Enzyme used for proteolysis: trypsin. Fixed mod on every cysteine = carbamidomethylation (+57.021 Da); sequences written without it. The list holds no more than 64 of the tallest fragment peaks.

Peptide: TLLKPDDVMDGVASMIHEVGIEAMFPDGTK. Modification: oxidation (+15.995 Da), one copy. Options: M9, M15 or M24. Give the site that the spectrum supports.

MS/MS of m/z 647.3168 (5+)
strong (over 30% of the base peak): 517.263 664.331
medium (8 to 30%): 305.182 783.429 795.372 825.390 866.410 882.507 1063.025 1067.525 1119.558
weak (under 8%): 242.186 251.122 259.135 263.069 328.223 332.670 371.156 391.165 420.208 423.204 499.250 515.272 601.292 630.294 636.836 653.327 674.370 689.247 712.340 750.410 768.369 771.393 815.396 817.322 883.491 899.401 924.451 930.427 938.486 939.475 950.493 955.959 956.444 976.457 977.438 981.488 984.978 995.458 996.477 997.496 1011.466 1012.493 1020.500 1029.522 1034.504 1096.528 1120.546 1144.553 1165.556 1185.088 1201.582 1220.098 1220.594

b11^2+ at 601.292, b9 at 1029.522 and b11 at 1201.582: consistent with M9, not with M15. Modification at M9 explains y7 at 795.372, y8 at 866.410 and b20^2+ at 1063.025; modification at M24 does not. Answer: M9 (TLLKPDDVM[+15.9949]DGVASMIHEVGIEAMFPDGTK).

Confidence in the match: 0.99
Assigned peaks: {"y3 +GTK": 305.182, "y4 +D": 420.208, "y5 +P": 517.263, "y5^2+": 259.135, "y6 +F": 664.331, "y6^2+": 332.670, "y7 +M": 795.372, "y8 +A": 866.410, "y9 +E": 995.458, "y11 +GI": 1165.556, "b3 +TLL": 328.223, "b7": 783.429, "b8 +V": 882.507, "b9 +M[+15.9949]": 1029.522, "b9^2+": 515.272, "b10 +D": 1144.553, "b11 +G": 1201.582, "b11^2+": 601.292, "b18^2+": 984.978, "b19^2+ +V": 1034.504, "b20^2+ +G": 1063.025, "b21^2+ +I": 1119.558, "y5-H2O": 499.250, "y9-H2O": 977.438, "b9-NH3": 1012.493, "b18-NH3^2+": 976.457, "int. LK": 242.186, "int. M[+15.9949]D": 263.069, "int. PDGT": 371.156, "int. PDDVM[+15.9949]D": 689.247}